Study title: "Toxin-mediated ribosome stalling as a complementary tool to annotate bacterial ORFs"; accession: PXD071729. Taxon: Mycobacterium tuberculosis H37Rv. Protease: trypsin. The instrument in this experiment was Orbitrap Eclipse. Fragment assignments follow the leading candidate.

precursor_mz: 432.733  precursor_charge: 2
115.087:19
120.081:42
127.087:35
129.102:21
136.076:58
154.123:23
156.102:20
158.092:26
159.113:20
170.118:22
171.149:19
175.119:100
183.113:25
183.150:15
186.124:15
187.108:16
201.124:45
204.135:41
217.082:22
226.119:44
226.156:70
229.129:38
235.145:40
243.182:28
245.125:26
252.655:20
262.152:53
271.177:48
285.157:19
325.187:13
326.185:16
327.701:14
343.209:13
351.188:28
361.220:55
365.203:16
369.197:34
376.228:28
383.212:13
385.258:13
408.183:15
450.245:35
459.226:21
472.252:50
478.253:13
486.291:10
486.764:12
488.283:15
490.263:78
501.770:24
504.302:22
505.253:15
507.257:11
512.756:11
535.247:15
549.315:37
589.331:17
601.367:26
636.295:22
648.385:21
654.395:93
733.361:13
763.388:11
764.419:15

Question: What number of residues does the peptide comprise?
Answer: It contains 8 residues.

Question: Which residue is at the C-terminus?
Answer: Arginine (R).

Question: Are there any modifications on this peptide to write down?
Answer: No, there is none to report.

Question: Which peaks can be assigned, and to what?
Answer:
120.081,F immonium
158.092,y1-NH3+
175.119,y1+
217.082,b2+
450.245,y4+
549.315,y5+
648.385,y6+

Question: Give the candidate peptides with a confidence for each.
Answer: TDVVAFGR (high)

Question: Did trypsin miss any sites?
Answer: Count: 0.

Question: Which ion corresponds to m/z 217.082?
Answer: At m/z 217.082: b2+, corresponding to the first 2 residues (TD), charge 1+.